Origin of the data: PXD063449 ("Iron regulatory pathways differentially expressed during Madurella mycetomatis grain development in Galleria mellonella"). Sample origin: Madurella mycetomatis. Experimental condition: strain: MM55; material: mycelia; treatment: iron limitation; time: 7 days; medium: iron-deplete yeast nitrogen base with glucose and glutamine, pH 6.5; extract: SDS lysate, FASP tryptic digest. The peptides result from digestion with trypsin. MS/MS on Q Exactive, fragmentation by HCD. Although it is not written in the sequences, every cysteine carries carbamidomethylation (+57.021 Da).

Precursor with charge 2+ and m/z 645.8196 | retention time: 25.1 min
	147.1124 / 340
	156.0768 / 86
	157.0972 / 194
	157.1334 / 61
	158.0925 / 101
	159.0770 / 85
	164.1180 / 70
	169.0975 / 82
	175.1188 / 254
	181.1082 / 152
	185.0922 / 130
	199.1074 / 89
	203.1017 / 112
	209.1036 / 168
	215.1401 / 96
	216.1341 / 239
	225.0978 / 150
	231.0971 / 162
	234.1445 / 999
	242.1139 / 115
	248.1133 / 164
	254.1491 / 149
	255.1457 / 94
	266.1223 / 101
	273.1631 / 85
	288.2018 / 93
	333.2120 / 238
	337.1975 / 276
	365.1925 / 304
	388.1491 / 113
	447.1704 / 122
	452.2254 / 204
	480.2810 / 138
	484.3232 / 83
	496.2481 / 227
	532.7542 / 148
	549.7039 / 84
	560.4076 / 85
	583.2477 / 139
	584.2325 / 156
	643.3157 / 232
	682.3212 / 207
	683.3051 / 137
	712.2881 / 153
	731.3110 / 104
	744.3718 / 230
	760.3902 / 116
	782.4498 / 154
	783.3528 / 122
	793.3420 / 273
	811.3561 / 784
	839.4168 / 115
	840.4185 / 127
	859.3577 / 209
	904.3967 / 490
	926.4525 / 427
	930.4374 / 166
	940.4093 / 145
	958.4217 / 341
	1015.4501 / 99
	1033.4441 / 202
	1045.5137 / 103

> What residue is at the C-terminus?
That is lysine (K).

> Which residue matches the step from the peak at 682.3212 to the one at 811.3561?
They sit 129.0349 apart, and that matches glutamate (E) (residue mass 129.0426).

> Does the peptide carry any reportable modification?
No.

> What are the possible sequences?
1. VGAHSTEEFVSK (99%)

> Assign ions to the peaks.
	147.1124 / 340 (y1)
	156.0768 / 86 (?)
	157.0972 / 194 (b2)
	157.1334 / 61 (?)
	158.0925 / 101 (?)
	159.0770 / 85 (?)
	164.1180 / 70 (?)
	169.0975 / 82 (?)
	175.1188 / 254 (?)
	181.1082 / 152 (int. AH-CO)
	185.0922 / 130 (?)
	199.1074 / 89 (?)
	203.1017 / 112 (int. TE-CO)
	209.1036 / 168 (int. AH)
	215.1401 / 96 (?)
	216.1341 / 239 (y2-H2O)
	225.0978 / 150 (int. HS)
	231.0971 / 162 (int. TE)
	234.1445 / 999 (y2)
	242.1139 / 115 (?)
	248.1133 / 164 (?)
	254.1491 / 149 (?)
	255.1457 / 94 (?)
	266.1223 / 101 (int. GAH)
	273.1631 / 85 (?)
	288.2018 / 93 (?)
	333.2120 / 238 (y3)
	337.1975 / 276 (a4)
	365.1925 / 304 (b4)
	388.1491 / 113 (?)
	447.1704 / 122 (int. STEE)
	452.2254 / 204 (b5)
	480.2810 / 138 (y4)
	484.3232 / 83 (?)
	496.2481 / 227 (?)
	532.7542 / 148 (?)
	549.7039 / 84 (?)
	560.4076 / 85 (?)
	583.2477 / 139 (?)
	584.2325 / 156 (?)
	643.3157 / 232 (?)
	682.3212 / 207 (b7)
	683.3051 / 137 (?)
	712.2881 / 153 (?)
	731.3110 / 104 (?)
	744.3718 / 230 (?)
	760.3902 / 116 (?)
	782.4498 / 154 (?)
	783.3528 / 122 (?)
	793.3420 / 273 (b8-H2O)
	811.3561 / 784 (b8)
	839.4168 / 115 (y7)
	840.4185 / 127 (?)
	859.3577 / 209 (?)
	904.3967 / 490 (?)
	926.4525 / 427 (y8)
	930.4374 / 166 (?)
	940.4093 / 145 (b9-H2O)
	958.4217 / 341 (b9)
	1015.4501 / 99 (?)
	1033.4441 / 202 (?)
	1045.5137 / 103 (?)

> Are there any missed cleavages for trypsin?
Zero.

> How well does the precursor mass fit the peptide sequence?
Compared with the calculated m/z (645.8199), the error amounts to -0.4 ppm.

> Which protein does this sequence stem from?
6-phosphogluconate dehydrogenase, decarboxylating (MMYC01_202866, A0A175W9A6), residues 82 to 93.